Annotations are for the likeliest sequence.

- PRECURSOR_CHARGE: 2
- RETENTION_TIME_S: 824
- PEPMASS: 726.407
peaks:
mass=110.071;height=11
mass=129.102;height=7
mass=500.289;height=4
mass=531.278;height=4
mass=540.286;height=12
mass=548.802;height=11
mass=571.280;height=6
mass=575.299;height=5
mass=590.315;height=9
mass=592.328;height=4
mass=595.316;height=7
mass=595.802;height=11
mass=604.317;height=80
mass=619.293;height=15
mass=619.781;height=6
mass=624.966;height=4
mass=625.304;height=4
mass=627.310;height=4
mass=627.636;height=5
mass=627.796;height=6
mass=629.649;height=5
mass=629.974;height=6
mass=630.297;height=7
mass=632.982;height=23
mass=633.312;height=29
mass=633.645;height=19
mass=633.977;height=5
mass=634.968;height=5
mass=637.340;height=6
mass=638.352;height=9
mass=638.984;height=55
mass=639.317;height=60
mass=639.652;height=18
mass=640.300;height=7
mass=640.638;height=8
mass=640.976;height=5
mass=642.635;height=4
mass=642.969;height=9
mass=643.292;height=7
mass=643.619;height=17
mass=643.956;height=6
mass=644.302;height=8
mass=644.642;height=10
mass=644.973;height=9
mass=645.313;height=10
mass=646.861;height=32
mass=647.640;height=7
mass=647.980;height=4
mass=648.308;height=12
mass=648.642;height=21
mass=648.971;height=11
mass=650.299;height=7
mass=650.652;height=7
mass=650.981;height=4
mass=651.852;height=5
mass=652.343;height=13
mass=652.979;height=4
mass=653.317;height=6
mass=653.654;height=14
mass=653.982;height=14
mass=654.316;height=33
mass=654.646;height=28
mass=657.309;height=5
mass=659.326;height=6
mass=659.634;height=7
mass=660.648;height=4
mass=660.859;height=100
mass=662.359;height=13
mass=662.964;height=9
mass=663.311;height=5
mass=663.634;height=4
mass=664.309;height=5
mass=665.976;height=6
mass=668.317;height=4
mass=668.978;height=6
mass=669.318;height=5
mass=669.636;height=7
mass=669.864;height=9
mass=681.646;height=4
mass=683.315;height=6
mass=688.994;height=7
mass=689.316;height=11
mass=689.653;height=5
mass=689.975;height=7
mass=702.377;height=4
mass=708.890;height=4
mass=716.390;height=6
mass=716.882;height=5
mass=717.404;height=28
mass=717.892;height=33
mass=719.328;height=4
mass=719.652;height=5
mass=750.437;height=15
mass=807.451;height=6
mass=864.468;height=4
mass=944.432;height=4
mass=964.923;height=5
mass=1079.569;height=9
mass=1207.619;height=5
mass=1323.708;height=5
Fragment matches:
y7	702.38
y12	1323.71
y12^2	662.36
b4	500.29
b6	750.44
b7	807.45
b8	864.47
b10	1079.57
b10^2	540.29
b11	1207.62
b11^2	604.32
b12^2	660.86
b10-H2O^2	531.28
b11-H2O^2	595.32
b11-NH3^2	595.80
b12-H2O^2	651.85
b12-NH3^2	652.34
precursor-H2O^2	717.40
precursor-NH3^2	717.89
immonium H	110.07
Putative peptide: KSQRHLGGSQQLL, probability 99%
Modified residues: none
Explained intensity: 32%
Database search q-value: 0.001
Protein's organism: Homo sapiens
Observed mass: 1450.799 Da

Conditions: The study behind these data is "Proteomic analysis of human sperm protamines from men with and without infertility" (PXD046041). Sample organism: Homo sapiens. Hypotonic sperm lysis, reduction/alkylation, HCl acid extraction and TCA precipitation of protamines; SDS-PAGE protamine 1/2 bands digested with trypsin, chymotrypsin or elastase; nanoLC C18 30 min gradient, Orbitrap Fusion Lumos data-dependent MS/MS. Protein digestion was performed with chymotrypsin. Recorded on Orbitrap Fusion Lumos.